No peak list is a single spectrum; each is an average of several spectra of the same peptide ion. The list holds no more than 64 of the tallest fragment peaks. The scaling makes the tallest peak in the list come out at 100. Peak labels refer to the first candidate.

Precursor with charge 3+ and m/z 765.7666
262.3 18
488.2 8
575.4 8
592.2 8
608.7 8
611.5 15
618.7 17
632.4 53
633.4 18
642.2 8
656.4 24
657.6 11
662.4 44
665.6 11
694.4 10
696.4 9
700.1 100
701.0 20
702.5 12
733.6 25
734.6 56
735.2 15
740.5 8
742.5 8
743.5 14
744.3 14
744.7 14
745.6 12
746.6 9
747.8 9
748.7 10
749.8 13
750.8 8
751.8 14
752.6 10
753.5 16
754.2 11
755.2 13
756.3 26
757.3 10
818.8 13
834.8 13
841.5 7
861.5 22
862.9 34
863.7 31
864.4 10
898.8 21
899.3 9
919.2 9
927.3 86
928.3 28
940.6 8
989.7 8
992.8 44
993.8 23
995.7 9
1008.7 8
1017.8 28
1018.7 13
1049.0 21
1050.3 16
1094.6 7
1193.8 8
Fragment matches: 262.3 -> y2 +SR; 488.2 -> y4 +PE; 575.4 -> y5 +S; 632.4 -> y6 +G; 861.5 -> y8 +TK; 989.7 -> y9 +Q; 834.8 -> y16++; 862.9 -> y17++ +G; 898.8 -> y18++ +A; 927.3 -> y19++ +G; 618.7 -> y19+++; 992.8 -> y20++ +M; 662.4 -> y20+++; 1049.0 -> y21++ +I; 700.1 -> y21+++; 995.7 -> b11; 1094.6 -> b12 +V; 1193.8 -> b13 +V; 1017.8 -> b21++; 742.5 -> y7-H2O; 743.5 -> y7-NH3; 642.2 -> y12-H2O++; 1008.7 -> b21-H2O++; 633.4 -> y6 isotope
Peptide: VVIMGAGKPAAVVLQTKGSPESR
Probability correct: 99%
Calculated monoisotopic mass: 2294.2780 Da
Bonds covered: 15 of 22

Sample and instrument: Biological source: Rattus norvegicus. Peptides were fragmented with CID. MS2 resolution: low (0.5 m/z tolerance).